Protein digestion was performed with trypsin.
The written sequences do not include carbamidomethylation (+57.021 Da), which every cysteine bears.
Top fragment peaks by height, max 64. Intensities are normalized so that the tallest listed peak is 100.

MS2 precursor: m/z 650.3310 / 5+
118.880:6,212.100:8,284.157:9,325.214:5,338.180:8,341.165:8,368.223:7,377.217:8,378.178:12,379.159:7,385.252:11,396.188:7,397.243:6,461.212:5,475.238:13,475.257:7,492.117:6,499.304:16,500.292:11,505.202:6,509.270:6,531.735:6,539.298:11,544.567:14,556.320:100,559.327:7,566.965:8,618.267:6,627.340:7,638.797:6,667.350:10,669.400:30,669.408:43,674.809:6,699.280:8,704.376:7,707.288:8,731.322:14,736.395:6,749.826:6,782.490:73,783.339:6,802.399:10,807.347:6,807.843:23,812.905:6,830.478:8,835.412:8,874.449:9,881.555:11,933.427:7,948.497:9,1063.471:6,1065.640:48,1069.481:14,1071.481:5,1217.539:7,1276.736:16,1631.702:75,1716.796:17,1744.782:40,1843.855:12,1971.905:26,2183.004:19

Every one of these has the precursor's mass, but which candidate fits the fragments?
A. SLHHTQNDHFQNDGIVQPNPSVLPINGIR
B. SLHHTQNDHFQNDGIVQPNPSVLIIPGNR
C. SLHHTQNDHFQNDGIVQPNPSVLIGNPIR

The peptide is SLHHTQNDHFQNDGIVQPNPSVLIGNPIR (C). Matched ions (b and y): 15 for A, 16 for B and 18 for C.

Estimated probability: 0.99
What each peak is:
y3	385.252
y4	499.304
y5	556.320
y6	669.400
y7	782.490
y8	881.555
y10	1065.640
y12	1276.736
b3	338.180
b4	475.238
b8	933.427
b10	1217.539
b14	1631.702
b14³⁺	544.567
b15	1744.782
b16	1843.855
b17	1971.905
b19	2183.004
y3-NH3	368.223
y5-NH3	539.298
b14-H2O²⁺	807.347
b14-NH3²⁺	807.843
int. PNPS	396.188
int. PSVL	397.243
int. FQND	505.202